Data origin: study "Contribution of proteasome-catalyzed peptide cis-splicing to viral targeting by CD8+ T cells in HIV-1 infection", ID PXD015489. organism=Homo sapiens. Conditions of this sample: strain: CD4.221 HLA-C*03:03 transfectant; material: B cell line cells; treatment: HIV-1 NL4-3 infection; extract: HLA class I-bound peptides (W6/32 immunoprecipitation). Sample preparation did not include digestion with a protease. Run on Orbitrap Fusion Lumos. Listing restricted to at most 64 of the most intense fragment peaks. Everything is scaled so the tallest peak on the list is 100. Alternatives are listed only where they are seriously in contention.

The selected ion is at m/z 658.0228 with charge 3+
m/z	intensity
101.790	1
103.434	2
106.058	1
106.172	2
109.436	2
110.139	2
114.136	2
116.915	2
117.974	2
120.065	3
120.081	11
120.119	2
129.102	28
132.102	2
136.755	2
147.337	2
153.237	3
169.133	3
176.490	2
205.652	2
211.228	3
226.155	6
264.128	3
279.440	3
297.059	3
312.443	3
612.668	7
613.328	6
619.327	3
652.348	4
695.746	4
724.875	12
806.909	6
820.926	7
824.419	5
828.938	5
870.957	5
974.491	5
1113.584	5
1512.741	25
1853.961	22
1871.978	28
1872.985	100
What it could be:
1. VPKSNSVFDFQKAYKLT - 90%
Modifications: none
Formula: C92H142N22O26
Calculated mass: 1971.0466 Da
Precursor mass error: +0.0 ppm
Protein's organism: Homo sapiens
Measured neutral mass: 1971.047 Da
Order taken from the database: P2-K3, S4-S6, V7-F8, F10-A13, Y14-L16
What each peak is:
101.790	1	?
103.434	2	?
106.058	1	?
106.172	2	?
109.436	2	?
110.139	2	?
114.136	2	?
116.915	2	?
117.974	2	?
120.065	3	y1
120.081	11	imm. F
120.119	2	?
129.102	28	?
132.102	2	?
136.755	2	?
147.337	2	?
153.237	3	?
169.133	3	a2
176.490	2	?
205.652	2	?
211.228	3	?
226.155	6	PK internal
264.128	3	?
279.440	3	?
297.059	3	?
312.443	3	?
612.668	7	?
613.328	6	b6
619.327	3	?
652.348	4	parent-NH3(3+)
695.746	4	?
724.875	12	b13(2+)
806.909	6	?
820.926	7	?
824.419	5	y14(2+)
828.938	5	?
870.957	5	?
974.491	5	b9
1113.584	5	y9
1512.741	25	?
1853.961	22	?
1871.978	28	?
1872.985	100	y16